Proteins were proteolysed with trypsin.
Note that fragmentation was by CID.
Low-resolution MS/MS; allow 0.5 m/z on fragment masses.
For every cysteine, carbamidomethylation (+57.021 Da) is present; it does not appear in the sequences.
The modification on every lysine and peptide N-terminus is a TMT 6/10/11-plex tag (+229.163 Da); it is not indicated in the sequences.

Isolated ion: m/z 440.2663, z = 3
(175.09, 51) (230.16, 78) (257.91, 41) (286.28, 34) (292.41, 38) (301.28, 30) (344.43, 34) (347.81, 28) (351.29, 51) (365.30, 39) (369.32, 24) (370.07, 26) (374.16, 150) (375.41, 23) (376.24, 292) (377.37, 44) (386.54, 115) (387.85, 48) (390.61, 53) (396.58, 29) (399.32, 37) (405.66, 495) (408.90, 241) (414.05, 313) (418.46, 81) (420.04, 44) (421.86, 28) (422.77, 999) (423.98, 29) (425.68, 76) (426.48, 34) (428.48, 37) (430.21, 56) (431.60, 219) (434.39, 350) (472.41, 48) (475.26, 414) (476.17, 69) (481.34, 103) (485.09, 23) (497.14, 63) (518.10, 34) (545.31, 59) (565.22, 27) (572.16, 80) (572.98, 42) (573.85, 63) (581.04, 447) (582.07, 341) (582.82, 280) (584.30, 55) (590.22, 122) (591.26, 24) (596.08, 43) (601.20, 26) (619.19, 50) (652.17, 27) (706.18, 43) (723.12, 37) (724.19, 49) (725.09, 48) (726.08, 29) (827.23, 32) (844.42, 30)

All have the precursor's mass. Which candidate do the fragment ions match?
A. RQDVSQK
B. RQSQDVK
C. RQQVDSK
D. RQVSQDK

B: RQSQDVK.

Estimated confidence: 0.99
Peak identities:
  376.24 y1
  377.37 y1 isotope
  422.77 b5^2+
  434.39 precursor-H2O^3+
  475.26 y2
  476.17 y2 isotope
  590.22 y3
  591.26 y3 isotope
  601.20 b3
  844.42 b5